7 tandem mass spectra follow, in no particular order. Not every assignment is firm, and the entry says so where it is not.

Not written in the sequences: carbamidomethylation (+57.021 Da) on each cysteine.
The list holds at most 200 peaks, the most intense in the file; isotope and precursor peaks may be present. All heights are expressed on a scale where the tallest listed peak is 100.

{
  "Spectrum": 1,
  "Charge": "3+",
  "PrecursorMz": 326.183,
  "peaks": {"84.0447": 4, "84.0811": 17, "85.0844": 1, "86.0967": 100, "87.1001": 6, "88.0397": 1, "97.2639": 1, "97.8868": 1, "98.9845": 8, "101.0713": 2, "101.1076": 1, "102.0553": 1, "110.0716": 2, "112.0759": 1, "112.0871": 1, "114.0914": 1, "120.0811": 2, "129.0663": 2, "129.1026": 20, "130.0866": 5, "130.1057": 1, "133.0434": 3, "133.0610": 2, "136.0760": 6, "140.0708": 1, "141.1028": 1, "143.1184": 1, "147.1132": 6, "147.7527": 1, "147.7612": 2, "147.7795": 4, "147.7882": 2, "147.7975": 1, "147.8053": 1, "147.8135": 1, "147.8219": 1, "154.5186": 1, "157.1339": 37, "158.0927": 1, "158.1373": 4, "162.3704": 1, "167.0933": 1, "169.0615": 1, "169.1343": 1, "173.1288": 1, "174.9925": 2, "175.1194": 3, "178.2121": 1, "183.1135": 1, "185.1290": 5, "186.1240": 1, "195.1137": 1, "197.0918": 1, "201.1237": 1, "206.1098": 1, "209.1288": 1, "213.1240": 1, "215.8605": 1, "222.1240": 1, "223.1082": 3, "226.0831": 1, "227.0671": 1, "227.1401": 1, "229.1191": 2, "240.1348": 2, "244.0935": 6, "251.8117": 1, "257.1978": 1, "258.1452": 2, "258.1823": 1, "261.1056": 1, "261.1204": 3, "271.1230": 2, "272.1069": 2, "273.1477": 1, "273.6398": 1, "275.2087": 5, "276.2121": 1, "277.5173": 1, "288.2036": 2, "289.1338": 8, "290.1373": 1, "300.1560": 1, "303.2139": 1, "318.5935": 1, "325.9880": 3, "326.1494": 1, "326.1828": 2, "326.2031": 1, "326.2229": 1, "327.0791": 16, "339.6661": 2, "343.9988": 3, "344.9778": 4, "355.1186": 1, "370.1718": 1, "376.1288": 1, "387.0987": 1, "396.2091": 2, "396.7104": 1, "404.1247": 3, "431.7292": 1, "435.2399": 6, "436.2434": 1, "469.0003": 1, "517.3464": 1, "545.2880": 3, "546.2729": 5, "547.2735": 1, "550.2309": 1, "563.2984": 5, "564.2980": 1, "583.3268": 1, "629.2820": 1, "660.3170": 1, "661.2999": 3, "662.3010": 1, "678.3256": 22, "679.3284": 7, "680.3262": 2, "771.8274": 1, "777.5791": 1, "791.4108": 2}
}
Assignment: IAIDQCKK isolated at M+1 (high)
PTMs: only the fixed ones
Intensity explained: 71%
Neutral mass: 975.527 Da (M+1 peak)
Peak labels:
147.1132: y1
275.2087: y2
435.2399: y3
563.2984: y4
678.3256: y5
339.6661: y5++
791.4108: y6
396.2091: y6++
431.7292: y7++
185.1290: b2
129.1026: y1-H2O
130.0866: y1-NH3
257.1978: y2-H2O
258.1823: y2-NH3
545.2880: y4-H2O
546.2729: y4-NH3
273.6398: y4-NH3++
660.3170: y5-H2O
661.2999: y5-NH3
157.1339: a2
201.1237: internal-ID-CO
229.1191: internal-ID
244.0935: internal-DQ
289.1338: internal-CK
300.1560: internal-AID
404.1247: internal-DQC
84.0447: Imm-Q-NH3
84.0811: Imm-K-NH3
86.0967: Imm-L/I
88.0397: Imm-D
101.0713: Imm-Q
101.1076: Imm-K
133.0434: Imm-C(cam)
85.0844: Imm-K-NH3 iso1
87.1001: Imm-L/I iso1
130.1057: y1-H2O iso1
158.1373: a2 iso1
276.2121: y2 iso1
290.1373: internal-CK iso1
396.7104: y6++ iso1
436.2434: y3 iso1
547.2735: y4-NH3 iso1
564.2980: y4 iso1
662.3010: y5-NH3 iso1
679.3284: y5 iso1
680.3262: y5 iso2

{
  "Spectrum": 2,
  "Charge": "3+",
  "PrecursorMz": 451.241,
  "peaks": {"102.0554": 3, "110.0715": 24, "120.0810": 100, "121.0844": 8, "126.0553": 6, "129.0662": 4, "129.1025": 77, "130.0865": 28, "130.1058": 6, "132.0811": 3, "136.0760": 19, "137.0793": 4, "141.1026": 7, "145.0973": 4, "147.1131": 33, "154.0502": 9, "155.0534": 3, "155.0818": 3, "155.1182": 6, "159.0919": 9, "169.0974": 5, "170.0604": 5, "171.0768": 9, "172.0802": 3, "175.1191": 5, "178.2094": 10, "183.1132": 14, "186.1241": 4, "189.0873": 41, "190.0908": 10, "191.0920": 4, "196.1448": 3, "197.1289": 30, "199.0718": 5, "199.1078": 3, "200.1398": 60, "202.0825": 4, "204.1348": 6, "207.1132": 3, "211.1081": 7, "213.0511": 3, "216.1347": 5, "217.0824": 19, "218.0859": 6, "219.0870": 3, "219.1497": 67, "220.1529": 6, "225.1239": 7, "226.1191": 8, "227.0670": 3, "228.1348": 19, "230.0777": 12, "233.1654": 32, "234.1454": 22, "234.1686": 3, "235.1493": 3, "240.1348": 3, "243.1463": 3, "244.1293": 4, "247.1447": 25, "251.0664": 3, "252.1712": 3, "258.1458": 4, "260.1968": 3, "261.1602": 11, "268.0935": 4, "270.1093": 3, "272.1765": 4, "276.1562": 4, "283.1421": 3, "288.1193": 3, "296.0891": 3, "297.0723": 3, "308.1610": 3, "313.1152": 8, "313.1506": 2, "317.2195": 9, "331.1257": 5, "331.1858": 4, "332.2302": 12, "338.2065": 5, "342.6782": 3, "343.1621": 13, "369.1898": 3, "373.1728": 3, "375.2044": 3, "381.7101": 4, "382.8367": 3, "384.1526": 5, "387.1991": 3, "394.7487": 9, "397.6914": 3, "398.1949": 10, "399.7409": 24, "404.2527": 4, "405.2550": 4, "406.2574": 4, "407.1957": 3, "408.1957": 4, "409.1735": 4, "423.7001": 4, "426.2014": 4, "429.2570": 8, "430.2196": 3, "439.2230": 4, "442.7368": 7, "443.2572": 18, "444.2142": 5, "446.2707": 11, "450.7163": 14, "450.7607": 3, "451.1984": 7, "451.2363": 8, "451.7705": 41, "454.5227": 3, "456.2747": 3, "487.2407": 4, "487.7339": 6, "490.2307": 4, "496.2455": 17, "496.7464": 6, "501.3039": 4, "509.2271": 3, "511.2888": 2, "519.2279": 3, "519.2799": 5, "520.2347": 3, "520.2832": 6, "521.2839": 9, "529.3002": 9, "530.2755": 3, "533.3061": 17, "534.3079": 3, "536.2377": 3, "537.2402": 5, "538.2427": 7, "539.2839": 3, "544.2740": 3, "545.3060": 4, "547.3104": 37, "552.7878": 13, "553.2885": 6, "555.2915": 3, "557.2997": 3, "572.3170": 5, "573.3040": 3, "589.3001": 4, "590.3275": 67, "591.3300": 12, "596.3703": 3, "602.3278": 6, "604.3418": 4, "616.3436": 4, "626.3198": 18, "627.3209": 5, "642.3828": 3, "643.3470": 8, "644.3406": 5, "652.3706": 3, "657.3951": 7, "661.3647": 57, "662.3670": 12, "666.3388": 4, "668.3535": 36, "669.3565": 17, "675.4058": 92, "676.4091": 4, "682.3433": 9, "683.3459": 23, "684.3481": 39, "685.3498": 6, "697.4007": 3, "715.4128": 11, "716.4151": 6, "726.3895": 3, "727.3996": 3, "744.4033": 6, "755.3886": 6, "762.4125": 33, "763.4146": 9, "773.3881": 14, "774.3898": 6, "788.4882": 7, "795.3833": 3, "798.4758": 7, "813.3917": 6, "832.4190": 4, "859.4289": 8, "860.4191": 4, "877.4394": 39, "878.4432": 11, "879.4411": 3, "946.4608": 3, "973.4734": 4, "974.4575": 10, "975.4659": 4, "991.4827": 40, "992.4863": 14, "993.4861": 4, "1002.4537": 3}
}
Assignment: VM(+15.99)SDNLKELTGK isolated at M+1 (fairly high)
PTMs: oxidation on M2
Intensity explained: 18%
Neutral mass: 1350.701 Da (M+1 peak)
Peak labels:
147.1131: y1
204.1348: y2
547.3104: y5
675.4058: y6
338.2065: y6++
788.4882: y7
394.7487: y7++
626.3198: y11++
129.1025: y1-H2O
130.0865: y1-NH3
186.1241: y2-H2O
529.3002: y5-H2O
657.3951: y6-H2O
443.2572: y8-NH3++
183.1132: b2-CH4SO
102.0554: Imm-E
130.1058: y1-H2O iso1
676.4091: y6 iso1

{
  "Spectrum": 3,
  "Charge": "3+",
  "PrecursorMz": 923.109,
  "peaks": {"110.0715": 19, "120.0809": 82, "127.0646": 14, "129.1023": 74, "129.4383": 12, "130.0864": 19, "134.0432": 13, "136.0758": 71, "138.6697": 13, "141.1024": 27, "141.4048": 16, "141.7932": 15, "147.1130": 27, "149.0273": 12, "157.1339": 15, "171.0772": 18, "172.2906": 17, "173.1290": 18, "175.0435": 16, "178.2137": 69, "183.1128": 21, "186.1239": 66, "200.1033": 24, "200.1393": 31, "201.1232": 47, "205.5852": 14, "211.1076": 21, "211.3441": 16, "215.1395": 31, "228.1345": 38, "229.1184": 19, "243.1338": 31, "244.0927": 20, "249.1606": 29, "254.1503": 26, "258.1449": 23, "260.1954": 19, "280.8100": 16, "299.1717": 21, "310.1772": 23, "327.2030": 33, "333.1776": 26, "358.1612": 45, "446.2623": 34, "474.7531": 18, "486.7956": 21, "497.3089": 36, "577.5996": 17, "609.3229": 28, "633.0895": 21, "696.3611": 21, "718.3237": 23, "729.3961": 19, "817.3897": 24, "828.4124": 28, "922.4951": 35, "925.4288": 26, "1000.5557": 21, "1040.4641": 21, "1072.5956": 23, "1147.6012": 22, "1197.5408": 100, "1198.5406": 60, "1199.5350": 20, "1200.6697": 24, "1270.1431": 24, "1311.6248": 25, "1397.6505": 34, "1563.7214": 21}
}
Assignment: unknown
Neutral mass: 2766.305 Da

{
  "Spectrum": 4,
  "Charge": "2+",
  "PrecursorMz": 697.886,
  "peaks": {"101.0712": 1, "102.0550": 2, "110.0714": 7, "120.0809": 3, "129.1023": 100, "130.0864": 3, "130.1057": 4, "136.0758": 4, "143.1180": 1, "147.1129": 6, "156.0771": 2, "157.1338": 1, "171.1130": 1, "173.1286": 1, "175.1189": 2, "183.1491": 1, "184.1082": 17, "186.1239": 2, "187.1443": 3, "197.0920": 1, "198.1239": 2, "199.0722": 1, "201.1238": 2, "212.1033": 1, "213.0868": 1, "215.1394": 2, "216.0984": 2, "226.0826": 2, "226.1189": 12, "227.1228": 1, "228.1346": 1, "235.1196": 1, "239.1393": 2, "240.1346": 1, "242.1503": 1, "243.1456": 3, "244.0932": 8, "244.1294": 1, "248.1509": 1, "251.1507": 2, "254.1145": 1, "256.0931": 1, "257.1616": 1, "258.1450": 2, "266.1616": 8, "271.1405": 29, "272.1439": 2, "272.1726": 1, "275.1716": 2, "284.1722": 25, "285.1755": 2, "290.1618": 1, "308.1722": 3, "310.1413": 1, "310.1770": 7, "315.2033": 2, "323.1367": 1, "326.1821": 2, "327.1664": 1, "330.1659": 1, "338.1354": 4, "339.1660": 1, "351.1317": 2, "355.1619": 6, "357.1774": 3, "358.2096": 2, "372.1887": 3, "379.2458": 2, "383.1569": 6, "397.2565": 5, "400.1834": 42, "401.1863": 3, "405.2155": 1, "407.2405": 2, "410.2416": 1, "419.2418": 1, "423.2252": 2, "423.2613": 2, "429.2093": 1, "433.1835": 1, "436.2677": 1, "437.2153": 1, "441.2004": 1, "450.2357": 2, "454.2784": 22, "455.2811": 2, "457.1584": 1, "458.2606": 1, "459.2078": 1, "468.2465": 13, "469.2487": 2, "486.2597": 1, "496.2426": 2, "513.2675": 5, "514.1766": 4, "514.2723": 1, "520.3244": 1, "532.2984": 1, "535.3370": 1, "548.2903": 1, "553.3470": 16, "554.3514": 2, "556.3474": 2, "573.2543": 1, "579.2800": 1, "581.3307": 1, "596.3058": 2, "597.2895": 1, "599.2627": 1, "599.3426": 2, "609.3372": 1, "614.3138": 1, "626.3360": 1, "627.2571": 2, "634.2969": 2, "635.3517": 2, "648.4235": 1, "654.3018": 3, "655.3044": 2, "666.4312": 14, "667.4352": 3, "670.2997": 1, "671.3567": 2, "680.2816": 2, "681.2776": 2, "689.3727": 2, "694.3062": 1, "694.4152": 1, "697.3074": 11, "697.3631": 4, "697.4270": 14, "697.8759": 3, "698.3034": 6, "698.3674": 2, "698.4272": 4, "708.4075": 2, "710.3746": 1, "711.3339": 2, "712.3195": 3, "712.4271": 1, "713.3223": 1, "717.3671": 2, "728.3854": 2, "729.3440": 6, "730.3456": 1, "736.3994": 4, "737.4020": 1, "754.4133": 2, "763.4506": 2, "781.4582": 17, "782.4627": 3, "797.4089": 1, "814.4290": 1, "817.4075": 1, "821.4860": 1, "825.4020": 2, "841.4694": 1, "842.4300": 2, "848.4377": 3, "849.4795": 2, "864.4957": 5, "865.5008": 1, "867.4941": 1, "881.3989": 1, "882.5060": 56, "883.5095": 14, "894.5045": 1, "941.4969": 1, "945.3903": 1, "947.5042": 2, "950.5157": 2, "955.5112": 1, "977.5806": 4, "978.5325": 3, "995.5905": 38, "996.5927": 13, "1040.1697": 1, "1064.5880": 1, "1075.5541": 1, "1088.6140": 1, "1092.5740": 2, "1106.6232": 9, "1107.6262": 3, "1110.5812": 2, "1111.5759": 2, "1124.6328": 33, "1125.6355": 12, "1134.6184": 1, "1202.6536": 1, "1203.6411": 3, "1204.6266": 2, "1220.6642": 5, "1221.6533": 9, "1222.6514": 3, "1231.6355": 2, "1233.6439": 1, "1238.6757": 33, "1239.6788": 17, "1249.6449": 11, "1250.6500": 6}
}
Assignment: (+42.01)-KNN(+0.98)IKMIISYK (fairly high)
PTMs: acetylation on the N-terminus and deamidation on N3
Intensity explained: 35%
Neutral mass: 1393.757 Da
Peak labels:
147.1129: y1
310.1770: y2
754.4133: y6
882.5060: y7
995.5905: y8
171.1130: b1
400.1834: b3
513.2675: b4
129.1023: y1-H2O
130.0864: y1-NH3
736.3994: y6-H2O
864.4957: y7-H2O
977.5806: y8-H2O
383.1569: b3-NH3
496.2426: b4-NH3
867.4941: b7-H2O
1231.6355: b10-NH3
143.1180: a1
257.1616: a2
372.1887: a3
689.3727: parent-NH3++
358.2096: internal-MII
136.0758: Imm-Y
130.1057: y1-H2O iso1
401.1863: b3 iso1
514.2723: b4 iso1
737.4020: y6-H2O iso1
865.5008: y7-H2O iso1
883.5095: y7 iso1
996.5927: y8 iso1

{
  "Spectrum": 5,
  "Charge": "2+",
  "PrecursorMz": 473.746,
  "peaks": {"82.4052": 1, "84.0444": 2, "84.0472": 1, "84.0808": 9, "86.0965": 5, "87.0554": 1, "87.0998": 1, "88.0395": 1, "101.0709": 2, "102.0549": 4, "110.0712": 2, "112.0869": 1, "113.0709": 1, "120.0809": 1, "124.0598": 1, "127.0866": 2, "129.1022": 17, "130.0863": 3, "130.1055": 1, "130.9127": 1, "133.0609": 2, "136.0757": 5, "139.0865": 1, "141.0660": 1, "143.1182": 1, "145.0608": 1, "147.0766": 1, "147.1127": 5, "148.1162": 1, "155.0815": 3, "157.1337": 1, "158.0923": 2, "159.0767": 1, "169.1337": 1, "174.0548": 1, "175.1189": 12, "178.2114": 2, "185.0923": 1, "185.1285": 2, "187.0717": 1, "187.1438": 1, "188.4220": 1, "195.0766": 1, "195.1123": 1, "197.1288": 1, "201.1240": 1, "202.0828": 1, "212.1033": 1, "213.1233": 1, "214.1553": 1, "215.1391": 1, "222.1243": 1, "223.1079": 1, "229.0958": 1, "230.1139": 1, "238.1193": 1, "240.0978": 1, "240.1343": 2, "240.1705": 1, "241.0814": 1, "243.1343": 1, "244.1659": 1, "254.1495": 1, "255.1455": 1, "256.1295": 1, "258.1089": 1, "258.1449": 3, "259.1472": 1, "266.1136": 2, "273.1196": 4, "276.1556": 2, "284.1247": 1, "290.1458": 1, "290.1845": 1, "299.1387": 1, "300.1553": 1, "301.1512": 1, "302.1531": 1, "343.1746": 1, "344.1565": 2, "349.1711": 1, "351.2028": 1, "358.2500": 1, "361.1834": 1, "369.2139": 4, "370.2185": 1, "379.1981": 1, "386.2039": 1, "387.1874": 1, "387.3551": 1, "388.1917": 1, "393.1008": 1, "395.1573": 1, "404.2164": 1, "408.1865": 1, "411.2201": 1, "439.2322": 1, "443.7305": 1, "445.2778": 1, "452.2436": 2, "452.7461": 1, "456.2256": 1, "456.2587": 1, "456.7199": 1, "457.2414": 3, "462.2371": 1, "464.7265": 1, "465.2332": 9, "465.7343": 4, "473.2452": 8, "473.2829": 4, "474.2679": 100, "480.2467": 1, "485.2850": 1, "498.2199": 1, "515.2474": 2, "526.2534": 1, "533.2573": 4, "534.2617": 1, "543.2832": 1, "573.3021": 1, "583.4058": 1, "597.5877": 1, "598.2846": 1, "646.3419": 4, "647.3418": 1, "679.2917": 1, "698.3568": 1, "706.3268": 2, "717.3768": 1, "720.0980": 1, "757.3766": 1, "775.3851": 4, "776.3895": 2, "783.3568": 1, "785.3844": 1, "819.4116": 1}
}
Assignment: not identified
Neutral mass: 945.477 Da

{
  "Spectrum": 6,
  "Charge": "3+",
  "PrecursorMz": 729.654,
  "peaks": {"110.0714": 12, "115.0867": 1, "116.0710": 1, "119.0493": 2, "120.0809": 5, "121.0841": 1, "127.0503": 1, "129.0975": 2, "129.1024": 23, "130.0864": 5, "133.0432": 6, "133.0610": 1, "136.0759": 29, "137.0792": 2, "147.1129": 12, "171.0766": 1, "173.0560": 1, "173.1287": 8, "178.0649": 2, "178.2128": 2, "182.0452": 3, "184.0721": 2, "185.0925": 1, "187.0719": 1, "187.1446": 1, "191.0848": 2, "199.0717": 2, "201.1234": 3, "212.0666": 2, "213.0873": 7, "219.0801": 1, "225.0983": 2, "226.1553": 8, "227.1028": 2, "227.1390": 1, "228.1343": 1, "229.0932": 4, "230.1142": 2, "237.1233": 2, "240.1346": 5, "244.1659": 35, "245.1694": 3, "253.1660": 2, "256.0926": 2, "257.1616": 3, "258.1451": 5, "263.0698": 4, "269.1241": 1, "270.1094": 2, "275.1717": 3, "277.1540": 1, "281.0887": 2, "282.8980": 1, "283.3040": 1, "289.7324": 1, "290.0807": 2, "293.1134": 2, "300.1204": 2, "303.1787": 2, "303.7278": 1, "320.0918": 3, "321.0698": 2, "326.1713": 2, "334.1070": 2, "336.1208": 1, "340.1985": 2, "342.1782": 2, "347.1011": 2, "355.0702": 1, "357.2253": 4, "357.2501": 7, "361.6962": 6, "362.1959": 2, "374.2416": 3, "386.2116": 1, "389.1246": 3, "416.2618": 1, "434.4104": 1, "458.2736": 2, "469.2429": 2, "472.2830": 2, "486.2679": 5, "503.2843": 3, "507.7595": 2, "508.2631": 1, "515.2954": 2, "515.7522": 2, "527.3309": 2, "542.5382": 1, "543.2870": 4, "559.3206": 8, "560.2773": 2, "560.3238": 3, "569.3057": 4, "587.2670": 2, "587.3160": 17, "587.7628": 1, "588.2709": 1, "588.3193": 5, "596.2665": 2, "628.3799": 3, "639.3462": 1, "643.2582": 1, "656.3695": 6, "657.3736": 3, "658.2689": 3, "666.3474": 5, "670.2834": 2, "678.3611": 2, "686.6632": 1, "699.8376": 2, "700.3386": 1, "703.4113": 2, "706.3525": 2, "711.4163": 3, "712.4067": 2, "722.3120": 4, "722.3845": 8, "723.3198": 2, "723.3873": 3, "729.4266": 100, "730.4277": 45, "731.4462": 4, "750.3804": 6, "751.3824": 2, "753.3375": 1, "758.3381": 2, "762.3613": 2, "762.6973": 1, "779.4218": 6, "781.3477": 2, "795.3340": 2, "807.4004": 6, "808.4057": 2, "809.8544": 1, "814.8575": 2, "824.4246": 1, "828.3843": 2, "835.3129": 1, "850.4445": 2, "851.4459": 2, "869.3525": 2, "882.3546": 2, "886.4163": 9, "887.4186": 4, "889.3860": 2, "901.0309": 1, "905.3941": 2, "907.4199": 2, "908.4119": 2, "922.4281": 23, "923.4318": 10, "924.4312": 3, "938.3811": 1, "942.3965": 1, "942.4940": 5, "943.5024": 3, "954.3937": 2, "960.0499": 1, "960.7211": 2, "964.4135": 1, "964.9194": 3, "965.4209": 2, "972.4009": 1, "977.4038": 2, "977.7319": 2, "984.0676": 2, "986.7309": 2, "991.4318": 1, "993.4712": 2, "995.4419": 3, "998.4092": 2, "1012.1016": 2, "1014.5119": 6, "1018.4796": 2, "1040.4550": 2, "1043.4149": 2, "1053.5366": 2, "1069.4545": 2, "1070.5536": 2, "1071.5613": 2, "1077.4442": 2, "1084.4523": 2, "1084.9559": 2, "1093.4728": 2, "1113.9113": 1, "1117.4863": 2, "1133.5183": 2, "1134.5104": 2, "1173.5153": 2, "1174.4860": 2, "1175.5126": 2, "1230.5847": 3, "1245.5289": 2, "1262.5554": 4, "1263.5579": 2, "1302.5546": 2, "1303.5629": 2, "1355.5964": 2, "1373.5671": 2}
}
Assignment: (+42.01)-WDN(+0.98)N(+0.98)KTY(+79.97)KVEEDPSIPK (fairly high); else (+42.01)-WDN(+0.98)N(+0.98)KTYKVEEDPS(+79.97)IPK (very low); else (+42.01)-WDN(+0.98)N(+0.98)KT(+79.97)YKVEEDPSIPK (very low)
Same sequence; the site is what is uncertain.
PTMs: acetylation on the N-terminus, deamidation on N3, deamidation on N4 and phosphorylation on Y7
Intensity explained: 22%
Neutral mass: 2185.940 Da
Peak labels for the leading candidate:
147.1129: y1
244.1659: y2
357.2501: y3
656.3695: y6
807.4004: y13++
922.4281: y15++
229.0932: b1
972.4009: b15++
129.1024: y1-H2O
130.0864: y1-NH3
226.1553: y2-H2O
227.1390: y2-NH3
639.3462: y6-NH3
300.1204: internal-DPS
136.0759: Imm-Y
137.0792: Imm-Y iso1
245.1694: y2 iso1
657.3736: y6 iso1

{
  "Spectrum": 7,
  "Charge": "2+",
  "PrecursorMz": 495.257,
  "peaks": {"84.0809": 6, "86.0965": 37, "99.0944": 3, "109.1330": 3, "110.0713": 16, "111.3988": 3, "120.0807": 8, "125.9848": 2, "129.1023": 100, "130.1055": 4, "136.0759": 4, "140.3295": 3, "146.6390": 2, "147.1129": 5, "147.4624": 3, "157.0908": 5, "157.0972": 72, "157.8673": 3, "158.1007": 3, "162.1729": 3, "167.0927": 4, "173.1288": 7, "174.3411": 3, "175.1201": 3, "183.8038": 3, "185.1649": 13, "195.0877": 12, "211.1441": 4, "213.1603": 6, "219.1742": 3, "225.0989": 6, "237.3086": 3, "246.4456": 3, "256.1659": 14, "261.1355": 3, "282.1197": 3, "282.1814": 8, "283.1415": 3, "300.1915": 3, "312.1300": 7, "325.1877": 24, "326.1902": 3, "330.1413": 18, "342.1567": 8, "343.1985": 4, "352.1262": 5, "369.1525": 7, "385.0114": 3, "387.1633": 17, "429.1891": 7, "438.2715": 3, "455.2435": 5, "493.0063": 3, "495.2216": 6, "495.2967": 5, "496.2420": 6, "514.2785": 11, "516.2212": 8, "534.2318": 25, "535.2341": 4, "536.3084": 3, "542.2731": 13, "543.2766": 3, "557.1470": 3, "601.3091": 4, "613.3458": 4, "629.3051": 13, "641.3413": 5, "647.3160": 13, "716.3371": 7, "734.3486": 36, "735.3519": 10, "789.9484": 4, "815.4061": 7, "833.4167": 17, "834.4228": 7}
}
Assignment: (+42.01)-IVSLFGHSS isolated at M+1 (fairly high)
PTMs: acetylation on the N-terminus
Intensity explained: 41%
Neutral mass: 988.499 Da (M+1 peak)
Peak labels:
330.1413: y3
387.1633: y4
534.2318: y5
647.3160: y6
734.3486: y7
833.4167: y8
312.1300: y3-H2O
369.1525: y4-H2O
516.2212: y5-H2O
629.3051: y6-H2O
716.3371: y7-H2O
815.4061: y8-H2O
282.1197: internal-GHS
282.1814: internal-VSL-H2O
300.1915: internal-VSL
342.1567: internal-FGH
429.1891: internal-FGHS
455.2435: internal-LFGH
86.0965: Imm-L/I
110.0713: Imm-H
120.0807: Imm-F
535.2341: y5 iso1
735.3519: y7 iso1
834.4228: y8 iso1

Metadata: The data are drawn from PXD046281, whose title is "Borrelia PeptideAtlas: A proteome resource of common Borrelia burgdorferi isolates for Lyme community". The analysed material came from Borreliella burgdorferi. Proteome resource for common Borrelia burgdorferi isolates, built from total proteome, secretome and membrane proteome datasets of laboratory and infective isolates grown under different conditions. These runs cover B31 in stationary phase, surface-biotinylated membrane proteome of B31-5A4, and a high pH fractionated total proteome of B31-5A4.